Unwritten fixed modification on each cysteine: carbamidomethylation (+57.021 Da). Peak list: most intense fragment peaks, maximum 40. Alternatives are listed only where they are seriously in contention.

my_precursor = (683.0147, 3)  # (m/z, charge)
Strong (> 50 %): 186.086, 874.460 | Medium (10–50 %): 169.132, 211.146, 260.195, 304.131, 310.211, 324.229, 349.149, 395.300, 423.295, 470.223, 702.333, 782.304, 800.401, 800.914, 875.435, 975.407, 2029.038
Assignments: 874.46 (y7); 800.40 (y14++); 186.09 (b2 +AN); 349.15 (b3 +Y); 470.22 (PVGTD internal)
Putative peptide: ANYVPVGTDQKPMIEQTR
P(correct): 0.60
Also possible: nothing close
Neutral mass: 2046.022 Da

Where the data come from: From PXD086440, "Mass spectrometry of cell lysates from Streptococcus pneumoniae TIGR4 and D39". Organisms in this study: Streptococcus pneumoniae TIGR4 and Streptococcus pneumoniae D39. Proteolytic enzyme: trypsin. The peptides were measured on Q Exactive HF.